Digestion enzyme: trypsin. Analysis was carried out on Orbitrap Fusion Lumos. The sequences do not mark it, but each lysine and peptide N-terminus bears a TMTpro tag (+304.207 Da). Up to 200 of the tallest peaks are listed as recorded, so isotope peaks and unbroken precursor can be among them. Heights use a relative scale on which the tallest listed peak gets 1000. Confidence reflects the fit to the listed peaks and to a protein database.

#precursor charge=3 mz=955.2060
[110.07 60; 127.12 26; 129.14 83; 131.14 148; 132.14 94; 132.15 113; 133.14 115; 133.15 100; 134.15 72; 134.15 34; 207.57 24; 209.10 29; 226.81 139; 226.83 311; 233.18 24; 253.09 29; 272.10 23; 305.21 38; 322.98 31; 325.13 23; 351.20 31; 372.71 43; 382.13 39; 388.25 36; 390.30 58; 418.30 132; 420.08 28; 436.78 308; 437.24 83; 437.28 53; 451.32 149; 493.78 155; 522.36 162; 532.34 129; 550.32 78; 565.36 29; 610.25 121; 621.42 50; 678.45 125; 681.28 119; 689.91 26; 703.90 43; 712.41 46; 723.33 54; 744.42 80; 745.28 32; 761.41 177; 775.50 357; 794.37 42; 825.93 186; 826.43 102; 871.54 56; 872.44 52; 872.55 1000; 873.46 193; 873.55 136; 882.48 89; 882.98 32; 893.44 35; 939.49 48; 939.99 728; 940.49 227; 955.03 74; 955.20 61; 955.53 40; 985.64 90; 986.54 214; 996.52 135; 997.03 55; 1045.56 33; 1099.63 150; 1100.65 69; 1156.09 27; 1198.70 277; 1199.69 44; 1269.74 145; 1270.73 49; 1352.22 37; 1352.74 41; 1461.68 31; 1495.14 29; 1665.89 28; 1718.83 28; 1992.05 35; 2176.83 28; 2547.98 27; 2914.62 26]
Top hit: INPDEILVAHDELDLPPGVAK
ID confidence: very high
Elemental formula: C117[13C]14H213N27[15N]4O39 | Monoisotopic mass: 2862.5988 Da | Mass error: -0.9 ppm | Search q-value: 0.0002 | Observed mass: 2862.596 Da
Labelled peaks: 451.32: y1, 522.36: y2, 621.42: y3, 678.45: y4, 775.50: y5, 388.25: y5 2+, 872.55: y6, 436.78: y6 2+, 985.64: y7, 1100.65: y8, 1665.89: y13, 418.30: b1, 532.34: b2, 744.42: b4, 873.46: b5, 986.54: b6, 1099.63: b7, 1198.70: b8, 1269.74: b9, 703.90: b10 2+, 761.41: b11 2+, 825.93: b12 2+, 882.48: b13 2+, 939.99: b14 2+, 1992.05: b15, 996.52: b15 2+, 390.30: a1, 209.10: int(AH), 253.09: int(HD), 351.20: int(PPGV), 382.13: int(HDE), 110.07: imm H, 305.21: tag ion, 127.12: tag reporter, 129.14: tag reporter, 131.14: tag reporter, 132.14: tag reporter, 132.15: tag reporter, 133.14: tag reporter, 133.15: tag reporter, 134.15: tag reporter, 134.15: tag reporter, 437.28: y6 2+ iso1, 826.43: b12 2+ iso1, 873.55: y6 iso1, 882.98: b13 2+ iso1, 940.49: b14 2+ iso1, 997.03: b15 2+ iso1, 1199.69: b8 iso1, 1270.73: b9 iso1